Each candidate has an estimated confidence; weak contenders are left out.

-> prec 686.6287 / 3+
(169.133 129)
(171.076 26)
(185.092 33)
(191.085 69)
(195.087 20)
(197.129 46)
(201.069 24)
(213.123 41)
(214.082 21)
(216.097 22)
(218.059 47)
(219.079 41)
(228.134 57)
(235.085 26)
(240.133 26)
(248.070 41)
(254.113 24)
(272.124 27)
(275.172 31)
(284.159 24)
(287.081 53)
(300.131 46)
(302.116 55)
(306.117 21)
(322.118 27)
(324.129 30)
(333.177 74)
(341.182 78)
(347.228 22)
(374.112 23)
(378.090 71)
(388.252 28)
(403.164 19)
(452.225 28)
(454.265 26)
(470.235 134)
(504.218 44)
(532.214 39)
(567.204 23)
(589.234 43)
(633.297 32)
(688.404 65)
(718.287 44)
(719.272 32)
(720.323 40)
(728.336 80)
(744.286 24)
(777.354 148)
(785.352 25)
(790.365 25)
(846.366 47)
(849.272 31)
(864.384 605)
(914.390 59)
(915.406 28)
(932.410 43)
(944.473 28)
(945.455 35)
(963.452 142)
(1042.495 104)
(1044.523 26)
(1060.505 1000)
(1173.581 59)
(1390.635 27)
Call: MSTTSC(cam)GC(cam)LPVSGSYHGEK
Estimated confidence: confident, 99%
PTMs: carbamidomethylation on C6 and carbamidomethylation on C8
Calculated monoisotopic mass: 2056.8652 Da
Error: -0.5 ppm
Bonds covered: 11 of 18
Termini: one end was not made by the enzyme
Residues the ladder does not order: M1-S2, T3-C6, G7-C8, G17-K19
Fragment ions: 169.133: internal PV-CO, 191.085: a2, 195.087: internal HG, 197.129: internal PV, 201.069: b2-H2O, 218.059: internal C(cam)G, 219.079: b2, 248.070: internal SC(cam), 284.159: internal PVS, 302.116: b3-H2O, 306.117: internal HGE-H2O, 324.129: internal HGE, 333.177: y3, 341.182: internal PVSG, 378.090: internal C(cam)GC(cam), 403.164: b4-H2O, 452.225: y4-H2O, 470.235: y4, 633.297: y5, 720.323: y6, 777.354: y7, 846.366: y8-H2O, 864.384: y8, 945.455: y9-H2O, 963.452: y9, 1042.495: y10-H2O, 1060.505: y10, 1173.581: y11, 1390.635: y13

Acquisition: Experimental condition: organism: Carassius carassius. enzyme=trypsin. Measurements were performed with Q Exactive as the instrument.